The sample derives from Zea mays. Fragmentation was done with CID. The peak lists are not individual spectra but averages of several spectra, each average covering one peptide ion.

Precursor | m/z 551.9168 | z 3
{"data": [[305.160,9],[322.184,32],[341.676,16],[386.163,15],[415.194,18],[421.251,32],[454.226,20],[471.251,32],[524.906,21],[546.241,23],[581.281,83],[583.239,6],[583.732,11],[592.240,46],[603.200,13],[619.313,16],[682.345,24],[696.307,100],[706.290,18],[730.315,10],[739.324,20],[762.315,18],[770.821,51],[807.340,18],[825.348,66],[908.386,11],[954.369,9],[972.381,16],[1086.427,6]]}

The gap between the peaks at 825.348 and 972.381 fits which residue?
Gap of 147.033 observed, consistent with residue mass 147.035 for methionine (M) with oxidation.

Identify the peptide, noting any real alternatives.
IKDNPNM[+15.9949]EDC[+57.0215]VFR
Confidence in the match: 99%

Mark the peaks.
  696.307 y5+
  581.281 y4+
  825.348 y6+
  770.821 y12++
  592.240 y9++
  322.184 y2+
  471.251 b4+
  421.251 y3+
  682.345 b6+
  546.241 precursor-NH3+++
  454.226 b4-NH3+
  762.315 y12-NH3++
  415.194 b7++
  807.340 y6-H2O+
  972.381 y7+
  341.676 b6++
  603.200 PNM[+15.9949]ED internal
  583.732 y9-NH3++
  908.386 y7-CH4SO+
  954.369 y7-H2O+
  305.160 y2-NH3+
  583.239 y9-H2O++
  1086.427 y8+

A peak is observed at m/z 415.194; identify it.
For m/z 415.194, the assignment is b7++: the first 7 residues (IKDNPNM), charge 2+.

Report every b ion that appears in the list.
b4, b6 and b7.